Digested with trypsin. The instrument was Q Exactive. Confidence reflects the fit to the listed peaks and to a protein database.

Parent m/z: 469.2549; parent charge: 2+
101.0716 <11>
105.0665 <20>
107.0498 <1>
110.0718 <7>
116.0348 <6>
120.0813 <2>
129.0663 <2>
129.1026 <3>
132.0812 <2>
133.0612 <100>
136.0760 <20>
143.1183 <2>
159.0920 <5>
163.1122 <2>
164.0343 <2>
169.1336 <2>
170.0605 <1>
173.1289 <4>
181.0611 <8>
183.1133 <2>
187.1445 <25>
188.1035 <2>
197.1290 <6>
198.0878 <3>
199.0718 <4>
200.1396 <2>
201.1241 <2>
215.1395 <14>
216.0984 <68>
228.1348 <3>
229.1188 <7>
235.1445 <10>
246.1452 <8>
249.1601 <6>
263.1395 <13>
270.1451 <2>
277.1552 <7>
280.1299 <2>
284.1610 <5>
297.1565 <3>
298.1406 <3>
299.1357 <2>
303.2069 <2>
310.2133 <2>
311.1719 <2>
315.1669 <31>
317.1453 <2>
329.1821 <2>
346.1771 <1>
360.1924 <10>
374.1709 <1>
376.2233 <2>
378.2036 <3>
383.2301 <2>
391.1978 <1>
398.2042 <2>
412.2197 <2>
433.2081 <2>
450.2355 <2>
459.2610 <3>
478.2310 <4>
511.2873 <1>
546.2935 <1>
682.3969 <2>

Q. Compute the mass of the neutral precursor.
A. By the relation M = (m/z − 1.00728) × 2, M is 936.495 Da.

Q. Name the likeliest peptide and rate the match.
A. SQVYLTLN
Confidence in the match: confident

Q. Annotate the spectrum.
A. 133.06 (y1) | 246.15 (y2) | 216.10 (b2) | 315.17 (b3) | 478.23 (b4) | 116.03 (y1-17) | 228.13 (y2-18) | 229.12 (y2-17) | 329.18 (y3-18) | 198.09 (b2-18) | 199.07 (b2-17) | 297.16 (b3-18) | 298.14 (b3-17) | 188.10 (a2) | 450.24 (a4) | 187.14 (int(LT-28)) | 197.13 (int(LT-18)) | 215.14 (int(LT)) | 235.14 (int(VY-28)) | 249.16 (int(YL-28)) | 263.14 (int(VY)) | 277.16 (int(YL)) | 360.19 (int(YLT-18)) | 376.22 (int(VYL)) | 378.20 (int(YLT)) | 391.20 (int(QVY)) | 101.07 (imm. Q) | 136.08 (imm. Y)

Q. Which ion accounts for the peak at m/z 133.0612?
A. At m/z 133.0612 the ion is y1, which denotes the last residue (N), charge 1+.

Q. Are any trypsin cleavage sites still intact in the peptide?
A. Count: 0.